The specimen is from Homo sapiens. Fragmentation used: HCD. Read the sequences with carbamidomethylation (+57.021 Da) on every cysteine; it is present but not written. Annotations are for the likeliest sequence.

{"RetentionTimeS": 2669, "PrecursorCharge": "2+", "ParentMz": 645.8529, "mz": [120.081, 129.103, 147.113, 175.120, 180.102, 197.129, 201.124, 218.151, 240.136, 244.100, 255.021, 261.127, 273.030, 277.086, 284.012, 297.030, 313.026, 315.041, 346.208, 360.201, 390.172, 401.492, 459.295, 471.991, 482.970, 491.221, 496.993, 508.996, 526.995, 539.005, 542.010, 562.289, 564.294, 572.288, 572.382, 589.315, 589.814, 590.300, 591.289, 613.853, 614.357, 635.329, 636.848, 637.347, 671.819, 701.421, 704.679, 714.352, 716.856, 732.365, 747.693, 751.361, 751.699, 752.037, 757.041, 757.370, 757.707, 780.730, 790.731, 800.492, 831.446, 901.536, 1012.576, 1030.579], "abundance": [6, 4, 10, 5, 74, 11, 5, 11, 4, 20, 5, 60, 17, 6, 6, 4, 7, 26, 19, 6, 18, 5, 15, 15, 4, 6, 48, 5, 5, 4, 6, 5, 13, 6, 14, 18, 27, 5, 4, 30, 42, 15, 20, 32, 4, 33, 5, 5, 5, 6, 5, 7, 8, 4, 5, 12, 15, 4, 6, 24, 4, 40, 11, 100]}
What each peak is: 147.113 = y1 +K; 218.151 = y2 +A; 346.208 = y3 +Q; 459.295 = y4 +L; 572.382 = y5 +L; 701.421 = y6 +E; 800.492 = y7 +V; 901.536 = y8 +T; 1030.579 = y9 +E; 589.315 = y10++ +M(ox); 261.127 = b2 +LM(ox); 390.172 = b3 +E; 491.221 = b4 +T; 129.103 = y1-H2O; 201.124 = y2-NH3; 1012.576 = y9-H2O; 197.129 = b2-CH4SO; 613.853 = precursor-CH4SO++; 636.848 = precursor-H2O++; 637.347 = precursor-NH3++; 277.086 = internal-M(ox)E; 614.357 = precursor-CH4SO++ iso1
Peptide: LM(ox)ETVELLQAK
ID confidence: firm
Modifications: oxidation on M2 | Explained intensity: 54% | Bonds covered: 10 of 10 | Protein match: Dynactin subunit 2 (DCTN2, Q13561) | Protein positions: 257-267 | Species: Homo sapiens | Precursor neutral mass: 1289.691 Da | Order not shown by the fragments: none